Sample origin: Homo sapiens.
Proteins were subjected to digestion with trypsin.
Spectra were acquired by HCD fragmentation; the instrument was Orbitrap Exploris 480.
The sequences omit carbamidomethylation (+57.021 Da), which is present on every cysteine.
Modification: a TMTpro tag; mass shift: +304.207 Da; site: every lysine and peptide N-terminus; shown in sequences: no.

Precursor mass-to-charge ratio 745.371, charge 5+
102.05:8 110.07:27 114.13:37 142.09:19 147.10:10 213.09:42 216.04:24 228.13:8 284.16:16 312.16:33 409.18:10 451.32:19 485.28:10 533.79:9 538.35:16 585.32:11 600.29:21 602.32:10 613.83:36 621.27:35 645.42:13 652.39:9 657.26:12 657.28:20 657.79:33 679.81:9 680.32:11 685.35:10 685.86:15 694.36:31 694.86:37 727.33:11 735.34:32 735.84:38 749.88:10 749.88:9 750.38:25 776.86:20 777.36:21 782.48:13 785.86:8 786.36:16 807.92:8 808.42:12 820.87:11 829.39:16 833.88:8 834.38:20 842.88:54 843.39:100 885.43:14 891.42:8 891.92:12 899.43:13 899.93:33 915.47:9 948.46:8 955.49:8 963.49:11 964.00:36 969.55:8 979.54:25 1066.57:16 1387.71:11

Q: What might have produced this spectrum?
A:
#1 NLLHADSNGY[Phospho]TNLPDVVQPSHSPTENSK, high, 99%

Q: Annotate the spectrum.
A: y1 +K = 451.32; y2 +S = 538.35; y3 +N = 652.39; y6 +PTE = 979.54; y7 +S = 1066.57; y7²⁺ = 533.79; y8²⁺ +H = 602.32; y10 +PS = 1387.71; y10²⁺ = 694.36; y12²⁺ +VQ = 807.92; y15²⁺ +PDV = 963.49; b3 +NLL = 645.42; b4 +H = 782.48; b8²⁺ = 585.32; b9²⁺ +G = 613.83; b10²⁺ +Y[Phospho] = 735.34; b11²⁺ +T = 785.86; b12²⁺ +N = 842.88; b13²⁺ +L = 899.43; y10-H2O²⁺ = 685.35; y11-NH3²⁺ = 749.88; b11-H2O²⁺ = 776.86; b12-H2O²⁺ = 833.88; internal-PDV = 312.16; internal-PSHS = 409.18; immonium E = 102.05; immonium H = 110.07; immonium Y(ph) = 216.04; y10-H2O²⁺+i = 685.86; y10²⁺+i = 694.86; b10²⁺+i = 735.84; b11-H2O²⁺+i = 777.36; y12²⁺+i = 808.42; b12²⁺+i = 843.39

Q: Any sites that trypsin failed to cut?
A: Missed sites: 0.